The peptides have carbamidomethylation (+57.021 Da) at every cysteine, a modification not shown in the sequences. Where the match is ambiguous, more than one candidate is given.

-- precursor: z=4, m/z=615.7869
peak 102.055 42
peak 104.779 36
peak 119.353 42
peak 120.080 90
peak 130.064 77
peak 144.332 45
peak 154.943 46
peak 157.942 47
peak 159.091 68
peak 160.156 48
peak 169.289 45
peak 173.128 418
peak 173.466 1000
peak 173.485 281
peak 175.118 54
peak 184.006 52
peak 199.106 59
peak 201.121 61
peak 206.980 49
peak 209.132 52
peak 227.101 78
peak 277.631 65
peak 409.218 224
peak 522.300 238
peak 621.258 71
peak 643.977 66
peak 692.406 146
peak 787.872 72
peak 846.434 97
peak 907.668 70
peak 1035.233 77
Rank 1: SLPELDRDKS[+79.9663]DSDTEGLLFSR
Probability: 35%
Other possibilities: SLPELDRDKSDS[+79.9663]DTEGLLFSR (prob. 35%); SLPELDRDKSDSDT[+79.9663]EGLLFSR (prob. 15%); S[+79.9663]LPELDRDKSDSDTEGLLFSR (prob. 5%)
Protein's organism: Homo sapiens
Neutral mass: 2459.118 Da
Annotation, taking the likeliest candidate:
175.118	y1+ +R
409.218	y3+ +FS
522.300	y4+ +L
692.406	y6+ +GL
201.121	b2+ +SL
173.128	a2+
102.055	imm. E
120.080	imm. F

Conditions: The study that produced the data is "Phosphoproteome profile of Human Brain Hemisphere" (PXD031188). Sample source (organism): Homo sapiens. Sample details: material: brain, frontal cortex; hemisphere: left; extract: TiO2 phosphopeptide enrichment. Digestion protease: trypsin. Spectra from Orbitrap Fusion, fragmentation method HCD.